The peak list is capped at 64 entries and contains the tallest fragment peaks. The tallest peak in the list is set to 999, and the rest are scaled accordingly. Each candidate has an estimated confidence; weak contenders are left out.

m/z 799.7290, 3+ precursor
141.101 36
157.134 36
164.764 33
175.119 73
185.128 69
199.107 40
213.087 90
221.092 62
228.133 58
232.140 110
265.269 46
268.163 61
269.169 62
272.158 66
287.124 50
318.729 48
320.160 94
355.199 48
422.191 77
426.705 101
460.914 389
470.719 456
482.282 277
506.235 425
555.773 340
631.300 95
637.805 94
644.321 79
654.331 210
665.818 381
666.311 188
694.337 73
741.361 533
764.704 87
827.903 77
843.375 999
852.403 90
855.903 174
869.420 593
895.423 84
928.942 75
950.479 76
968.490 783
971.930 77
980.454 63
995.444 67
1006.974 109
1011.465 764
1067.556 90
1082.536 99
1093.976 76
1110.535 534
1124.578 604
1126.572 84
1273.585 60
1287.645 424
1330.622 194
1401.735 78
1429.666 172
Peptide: RVQSC[+57.0215]PDPAVYGVVQSGDHIGR - 0.99
Calculated mass: 2396.1655 Da
Precursor error: -0.1 ppm
Share of listed intensity explained: 79%
Bonds covered: 14 of 21
Taxon: Homo sapiens
Identified fragments: 175.119 -> y1; 213.087 -> PD internal; 221.092 -> YG internal; 228.133 -> VQ internal; 232.140 -> y2; 268.163 -> PAV internal; 320.160 -> VYG internal; 422.191 -> b7(2+); 426.705 -> y8-NH3(2+); 470.719 -> b8(2+); 482.282 -> y4; 506.235 -> b9(2+); 555.773 -> b10(2+); 631.300 -> b5; 644.321 -> y12(2+); 654.331 -> y6; 665.818 -> b12(2+); 741.361 -> y7; 843.375 -> b7; 852.403 -> y8-NH3; 869.420 -> y8; 950.479 -> y9-H2O; 968.490 -> y9; 1011.465 -> b9; 1067.556 -> y10; 1082.536 -> a10; 1110.535 -> b10; 1124.578 -> y11; 1273.585 -> b11; 1287.645 -> y12; 1330.622 -> b12; 1429.666 -> b13

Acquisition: The sample was obtained from Homo sapiens. Sample details: strain: U2OS; material: whole cell lysate; method: SILAC (light vs heavy arginine), Q Exactive Top10 DDA. Digestion was done with trypsin. Fragmentation method: HCD.